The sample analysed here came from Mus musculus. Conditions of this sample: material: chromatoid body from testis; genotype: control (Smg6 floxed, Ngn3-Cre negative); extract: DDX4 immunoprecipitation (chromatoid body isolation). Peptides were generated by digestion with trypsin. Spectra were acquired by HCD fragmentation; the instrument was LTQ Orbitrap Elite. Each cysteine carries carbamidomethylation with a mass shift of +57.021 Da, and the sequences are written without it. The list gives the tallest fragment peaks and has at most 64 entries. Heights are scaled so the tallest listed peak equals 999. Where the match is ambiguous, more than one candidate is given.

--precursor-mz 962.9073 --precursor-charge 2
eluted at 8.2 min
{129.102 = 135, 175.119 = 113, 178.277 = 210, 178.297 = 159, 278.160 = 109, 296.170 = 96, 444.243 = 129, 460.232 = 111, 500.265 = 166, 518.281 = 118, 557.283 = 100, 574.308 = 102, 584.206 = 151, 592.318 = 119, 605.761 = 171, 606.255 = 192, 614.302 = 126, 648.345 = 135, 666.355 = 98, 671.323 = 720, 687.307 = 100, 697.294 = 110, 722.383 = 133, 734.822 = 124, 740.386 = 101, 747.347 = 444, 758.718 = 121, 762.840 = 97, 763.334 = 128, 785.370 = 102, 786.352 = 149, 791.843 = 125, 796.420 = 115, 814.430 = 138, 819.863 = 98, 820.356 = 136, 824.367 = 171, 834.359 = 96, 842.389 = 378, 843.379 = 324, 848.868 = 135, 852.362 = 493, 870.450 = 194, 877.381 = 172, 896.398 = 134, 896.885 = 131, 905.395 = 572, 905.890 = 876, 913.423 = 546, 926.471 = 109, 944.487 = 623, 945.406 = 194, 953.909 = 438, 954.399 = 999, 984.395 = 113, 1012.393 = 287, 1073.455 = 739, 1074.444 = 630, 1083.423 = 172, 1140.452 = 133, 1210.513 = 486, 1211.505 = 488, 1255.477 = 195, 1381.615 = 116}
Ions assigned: nothing assigned
Potential peptides: unassigned
Precursor neutral mass: 1923.800 Da